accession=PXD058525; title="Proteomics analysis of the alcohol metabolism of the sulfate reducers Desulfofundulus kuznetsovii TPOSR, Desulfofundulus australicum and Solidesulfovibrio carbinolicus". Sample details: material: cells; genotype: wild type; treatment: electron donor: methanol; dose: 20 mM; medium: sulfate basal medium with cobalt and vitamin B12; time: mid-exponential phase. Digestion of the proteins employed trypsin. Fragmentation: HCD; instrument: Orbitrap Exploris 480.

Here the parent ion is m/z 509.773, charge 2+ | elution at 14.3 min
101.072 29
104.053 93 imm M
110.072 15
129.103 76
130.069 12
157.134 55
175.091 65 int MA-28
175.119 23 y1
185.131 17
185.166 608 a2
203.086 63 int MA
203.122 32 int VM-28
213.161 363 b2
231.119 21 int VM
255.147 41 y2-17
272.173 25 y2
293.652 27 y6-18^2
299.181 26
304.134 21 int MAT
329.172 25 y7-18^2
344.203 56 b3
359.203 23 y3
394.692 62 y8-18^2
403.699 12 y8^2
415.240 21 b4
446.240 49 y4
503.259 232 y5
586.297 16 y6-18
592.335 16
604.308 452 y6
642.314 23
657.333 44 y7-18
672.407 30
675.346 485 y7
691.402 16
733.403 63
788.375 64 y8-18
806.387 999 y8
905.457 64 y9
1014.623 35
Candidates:
* LVMATGSSPR 99%
Molecular formula: C42H75N13O14S; Calculated mass: 1017.5277 Da; Matched intensity: 91%; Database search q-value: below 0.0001; Protein: Pyridine nucleotide-disulfide oxidoreductase (C3Y92_14575, A0A4P6HMG7); Precursor neutral mass: 1017.531 Da; Order not shown by the fragments: none